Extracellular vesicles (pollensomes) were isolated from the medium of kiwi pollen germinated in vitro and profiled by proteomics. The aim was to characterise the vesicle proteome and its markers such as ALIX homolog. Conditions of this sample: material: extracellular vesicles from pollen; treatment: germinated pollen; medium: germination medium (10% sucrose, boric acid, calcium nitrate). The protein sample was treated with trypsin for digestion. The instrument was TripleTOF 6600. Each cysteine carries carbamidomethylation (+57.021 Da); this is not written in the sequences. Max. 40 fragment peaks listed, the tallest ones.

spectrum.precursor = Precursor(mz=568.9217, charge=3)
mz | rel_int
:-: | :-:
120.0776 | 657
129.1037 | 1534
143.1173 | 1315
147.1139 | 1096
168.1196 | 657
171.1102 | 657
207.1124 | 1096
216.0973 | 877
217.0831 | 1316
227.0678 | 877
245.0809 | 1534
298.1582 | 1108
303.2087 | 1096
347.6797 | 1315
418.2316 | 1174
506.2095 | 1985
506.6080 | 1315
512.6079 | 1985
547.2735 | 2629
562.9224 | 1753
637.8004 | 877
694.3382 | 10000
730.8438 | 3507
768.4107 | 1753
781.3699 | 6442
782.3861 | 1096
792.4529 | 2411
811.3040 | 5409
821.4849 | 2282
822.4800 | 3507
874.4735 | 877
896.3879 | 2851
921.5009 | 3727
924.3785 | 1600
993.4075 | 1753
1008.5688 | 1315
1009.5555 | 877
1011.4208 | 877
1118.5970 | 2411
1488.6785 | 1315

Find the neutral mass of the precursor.
Result 1703.743 Da; calc: (m/z − 1.00728) × 3.

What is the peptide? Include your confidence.
DEWHENLSFEDGVK (99%)

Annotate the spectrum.
  129.1037 y1-H2O
  147.1139 y1
  217.0831 a2
  227.0678 b2-H2O
  245.0809 b2
  303.2087 y3
  347.6797 y6^2
  418.2316 y4
  506.2095 b8^2
  547.2735 y5
  562.9224 precursor-H2O^3
  637.8004 y11^2
  694.3382 y6
  730.8438 y12^2
  781.3699 y7
  811.3040 b6
  896.3879 a7
  924.3785 b7
  993.4075 b8-H2O
  1011.4208 b8